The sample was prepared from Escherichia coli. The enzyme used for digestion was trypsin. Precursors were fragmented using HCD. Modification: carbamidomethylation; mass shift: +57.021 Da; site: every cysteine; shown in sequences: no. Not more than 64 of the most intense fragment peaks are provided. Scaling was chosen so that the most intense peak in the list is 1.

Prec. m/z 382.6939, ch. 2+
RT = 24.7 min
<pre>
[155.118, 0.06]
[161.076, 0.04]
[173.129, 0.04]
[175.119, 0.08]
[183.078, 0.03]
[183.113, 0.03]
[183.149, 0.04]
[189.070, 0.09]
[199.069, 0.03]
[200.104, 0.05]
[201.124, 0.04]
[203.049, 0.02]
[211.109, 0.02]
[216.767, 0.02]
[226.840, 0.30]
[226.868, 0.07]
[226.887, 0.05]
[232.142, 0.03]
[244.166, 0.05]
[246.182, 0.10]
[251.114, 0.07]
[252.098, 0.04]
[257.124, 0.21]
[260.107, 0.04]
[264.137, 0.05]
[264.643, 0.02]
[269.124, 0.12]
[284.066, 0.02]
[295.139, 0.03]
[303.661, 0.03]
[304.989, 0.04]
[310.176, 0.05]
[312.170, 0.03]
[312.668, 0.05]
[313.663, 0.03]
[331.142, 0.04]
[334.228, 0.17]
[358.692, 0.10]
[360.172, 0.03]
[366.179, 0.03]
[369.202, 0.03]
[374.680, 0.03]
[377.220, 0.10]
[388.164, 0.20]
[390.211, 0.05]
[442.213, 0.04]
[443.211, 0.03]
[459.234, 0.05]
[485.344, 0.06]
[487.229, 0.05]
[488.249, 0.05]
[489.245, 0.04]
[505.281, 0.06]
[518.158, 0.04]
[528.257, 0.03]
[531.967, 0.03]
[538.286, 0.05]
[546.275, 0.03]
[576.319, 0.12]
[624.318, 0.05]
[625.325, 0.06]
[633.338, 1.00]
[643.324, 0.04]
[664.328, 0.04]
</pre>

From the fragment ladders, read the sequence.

The precursor has m/z 382.6939 and charge 2+, which gives a neutral mass of 763.373 Da.

y ions: C-terminus first, starting mass water plus a proton (19.018):
y2 246.182: +227.164 = possibly K + V
y3 377.220: +131.038 = M
y4 505.281: +128.061 = Q
y5 576.319: +71.038 = A
y6 633.338: +57.019 = G
MH+ - last y ion: 131.04 = M

b-ion series, N-terminus onward, starting at 1.007 (a proton):
b2 189.070: +188.063 = possibly G + M, or S + T
b3 260.107: +71.037 = A
b4 388.164: +128.057 = Q
Between the last b ion and the whole peptide (MH+ - H2O): 358.21 = a gap, not read here

So far the sequence reads MGAQM[227.164 Da], with masses in place of the unread parts.

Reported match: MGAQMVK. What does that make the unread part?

VK weighs 227.163, for the gap of 227.164.
Whole peptide: calculated 763.372 Da, measured 763.373.

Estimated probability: 95%
Identified fragments:
m/z 246.182: y2+
m/z 377.220: y3+
m/z 505.281: y4+
m/z 576.319: y5+
m/z 633.338: y6+
m/z 189.070: b2+
m/z 260.107: b3+
m/z 388.164: b4+
m/z 488.249: y4-NH3+
m/z 161.076: a2+
m/z 360.172: a4+
m/z 257.124: internal-GAQ
m/z 331.142: internal-AQM